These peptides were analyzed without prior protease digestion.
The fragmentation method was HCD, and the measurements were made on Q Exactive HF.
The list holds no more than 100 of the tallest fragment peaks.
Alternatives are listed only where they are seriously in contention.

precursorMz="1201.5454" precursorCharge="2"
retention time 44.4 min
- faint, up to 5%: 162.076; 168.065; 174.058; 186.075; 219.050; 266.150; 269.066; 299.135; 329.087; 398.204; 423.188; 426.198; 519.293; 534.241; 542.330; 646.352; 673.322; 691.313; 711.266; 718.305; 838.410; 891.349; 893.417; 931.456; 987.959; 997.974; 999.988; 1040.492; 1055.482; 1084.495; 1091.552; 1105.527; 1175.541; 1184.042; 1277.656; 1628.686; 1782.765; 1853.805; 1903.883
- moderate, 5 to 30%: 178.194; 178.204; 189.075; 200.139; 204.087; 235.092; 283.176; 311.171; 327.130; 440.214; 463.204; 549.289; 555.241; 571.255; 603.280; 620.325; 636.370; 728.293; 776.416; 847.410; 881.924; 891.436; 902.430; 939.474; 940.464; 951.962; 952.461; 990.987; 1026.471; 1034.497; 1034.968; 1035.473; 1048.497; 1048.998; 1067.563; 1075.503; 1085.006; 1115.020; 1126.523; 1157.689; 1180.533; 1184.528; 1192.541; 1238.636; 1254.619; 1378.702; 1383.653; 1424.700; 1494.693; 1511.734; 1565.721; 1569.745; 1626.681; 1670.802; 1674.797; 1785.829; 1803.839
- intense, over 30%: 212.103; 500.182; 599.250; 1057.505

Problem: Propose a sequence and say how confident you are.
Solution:
1. [+42.0106]-MDPNVEYSGEGNKYGVAKSVTD - high

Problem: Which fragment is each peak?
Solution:
mz,ion
174.058,b1+
200.139,int AK
212.103,int PN
235.092,y2+
311.171,int PNV
327.130,int DPN
426.198,int DPNV
440.214,int PNVE
500.182,b4+
549.289,y5+
571.255,a5+
599.250,b5+
603.280,int PNVEY
620.325,y6+
711.266,b6-NH3+
728.293,b6+
776.416,y8+
891.349,b7+
893.417,y17-H2O++
902.430,y17++
939.474,y9+
951.962,y18++
952.461,y18++ isotope
1034.968,b19++
1035.473,b19++ isotope
1048.497,y20-H2O++
1048.998,y20-NH3++
1057.505,y20++
1075.503,b20-H2O++
1084.495,b20++
1085.006,b20++ isotope
1115.020,y21++
1126.523,b21-NH3++
1192.541,prec-H2O++
1238.636,y12+
1424.700,y14+
1511.734,y15+
1626.681,b14+
1674.797,y16+
1782.765,b16+
1785.829,y17-H2O+
1803.839,y17+
1853.805,b17+

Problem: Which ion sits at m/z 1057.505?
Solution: m/z 1057.505: y20++, the last 20 residues (PNVEYSGEGNKYGVAKSVTD), charge 2+.

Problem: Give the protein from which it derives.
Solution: Uncharacterized protein (LOC112289049, A0A2K1JTI2), residues 1 to 22.

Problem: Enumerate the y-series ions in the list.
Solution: y2, y5, y6, y8, y9, y12, y14, y15, y16, y17, y18, y20 and y21.